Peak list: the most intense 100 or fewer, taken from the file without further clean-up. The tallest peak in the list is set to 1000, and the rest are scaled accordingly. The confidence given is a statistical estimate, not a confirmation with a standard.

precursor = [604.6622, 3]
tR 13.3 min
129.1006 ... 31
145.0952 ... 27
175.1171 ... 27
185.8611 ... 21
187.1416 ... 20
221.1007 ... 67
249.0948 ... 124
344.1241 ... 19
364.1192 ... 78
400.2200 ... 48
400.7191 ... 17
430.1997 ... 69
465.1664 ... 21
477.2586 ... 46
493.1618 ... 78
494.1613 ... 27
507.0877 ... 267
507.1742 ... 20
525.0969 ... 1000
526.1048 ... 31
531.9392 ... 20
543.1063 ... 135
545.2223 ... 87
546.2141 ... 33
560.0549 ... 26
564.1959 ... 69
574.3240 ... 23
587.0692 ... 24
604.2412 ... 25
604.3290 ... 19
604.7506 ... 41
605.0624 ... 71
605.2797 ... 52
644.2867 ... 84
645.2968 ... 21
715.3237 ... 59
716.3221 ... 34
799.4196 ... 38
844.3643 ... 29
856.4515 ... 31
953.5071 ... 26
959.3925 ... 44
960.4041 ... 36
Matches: {"ATGGNKTKTPGPGAQSALR": "strong, 90%"}
Elemental formula: C75H130N26O26; Calculated monoisotopic mass: 1810.9650 Da; Explained intensity: 8%; Residues whose order the peaks leave open: A1-T9, P12-A14, Q15-L18
Assignments: 400.22 = y8(2+), 477.26 = y10(2+), 856.45 = y9, 145.10 = a2, 175.12 = y1, 953.51 = y10, 574.32 = y5, 400.72 = y8(2+)+i

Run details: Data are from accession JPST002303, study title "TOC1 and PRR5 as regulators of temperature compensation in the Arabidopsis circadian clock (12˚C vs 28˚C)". Sample: Arabidopsis thaliana. Peptides were generated by digestion with trypsin. Instrument: Orbitrap Exploris 480; fragmentation: HCD.